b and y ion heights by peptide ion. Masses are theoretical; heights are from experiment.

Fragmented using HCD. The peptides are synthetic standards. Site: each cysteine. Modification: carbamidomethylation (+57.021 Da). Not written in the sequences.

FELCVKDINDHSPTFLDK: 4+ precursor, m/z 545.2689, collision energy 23
147.113 <4%> "y1" / 262.140 <2%> "y2" / 277.118 <24%> "b2" / 360.700 <5%> "y6++"
390.202 <2%> "b3" / 404.216 <2%> "y7++" / 457.884 <7%> "b11+++" / 472.745 <2%> "y8++"
486.894 <17%> "b12+++" / 522.292 <1%> "y4" / 543.614 <1%> "y14+++" / 587.280 <2%> "y10++"
596.958 <9%> "y15+++" / 617.792 <2%> "b10++" / 634.652 <100%> "y16+++" / 643.822 <4%> "y11++"
677.667 <43%> "y17+++" / 677.988 <47%> "b17+++" / 686.322 <2%> "b11++" / 701.336 <3%> "y12++"
720.393 <15%> "y6" / 729.838 <2%> "b12++" / 765.383 <2%> "y13++" / 807.425 <6%> "y7"
814.918 <2%> "y14++" / 828.888 <1%> "b14++" / 902.422 <2%> "b15++"

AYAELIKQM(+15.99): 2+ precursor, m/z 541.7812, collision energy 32
166.053 <8%> "y1" / 235.108 <98%> "b2" / 294.112 <33%> "y2" / 306.145 <31%> "b3"
422.207 <100%> "y3" / 435.187 <11%> "b4" / 535.291 <61%> "y4" / 648.375 <43%> "y5"
777.417 <32%> "y6" / 848.455 <48%> "y7"

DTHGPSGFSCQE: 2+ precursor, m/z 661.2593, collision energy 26
148.060 <26%> "y1" / 217.082 <3%> "b2" / 276.119 <55%> "y2" / 354.141 <11%> "b3"
400.172 <11%> "b8++" / 411.162 <13%> "b4" / 436.150 <29%> "y3" / 443.688 <23%> "b9++"
508.215 <2%> "b5" / 523.182 <22%> "y4" / 523.703 <15%> "b10++" / 587.733 <24%> "b11++"
595.247 <20%> "b6" / 652.269 <36%> "b7" / 727.272 <5%> "y6" / 799.337 <100%> "b8"
886.369 <66%> "b9" / 911.356 <2%> "y8" / 968.378 <3%> "y9" / 1046.400 <44%> "b10"
1105.437 <2%> "y10" / 1174.458 <16%> "b11"

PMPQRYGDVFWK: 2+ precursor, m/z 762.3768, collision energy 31
147.113 <45%> "y1" / 229.101 <29%> "b2" / 333.192 <64%> "y2" / 473.216 <13%> "b8++"
480.261 <24%> "y3" / 522.750 <17%> "b9++" / 579.329 <27%> "y4" / 596.284 <11%> "b10++"
610.313 <7%> "b5" / 648.330 <100%> "y10++" / 689.324 <14%> "b11++" / 713.850 <20%> "y11++"
773.376 <4%> "b6" / 830.398 <3%> "b7" / 945.425 <70%> "b8" / 1044.493 <24%> "b9"
1070.542 <3%> "y8" / 1191.562 <71%> "b10" / 1198.600 <3%> "y9" / 1295.653 <70%> "y10"
1377.641 <19%> "b11" / 1426.694 <5%> "y11"

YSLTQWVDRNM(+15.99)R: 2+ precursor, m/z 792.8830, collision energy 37
175.119 <94%> "y1" / 251.103 <100%> "b2" / 364.187 <12%> "b3" / 436.197 <12%> "y3"
465.234 <41%> "b4" / 575.288 <24%> "b9++" / 592.298 <18%> "y4" / 593.293 <18%> "b5"
779.372 <12%> "b6" / 993.468 <12%> "b8" / 1149.569 <12%> "b9" / 1263.612 <12%> "b10"

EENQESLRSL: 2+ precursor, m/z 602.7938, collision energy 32
132.102 <19%> "y1" / 219.134 <23%> "y2" / 259.092 <17%> "b2" / 375.235 <47%> "y3"
488.319 <41%> "y4" / 575.351 <100%> "y5" / 704.394 <86%> "y6" / 832.452 <27%> "y7"
946.495 <45%> "y8"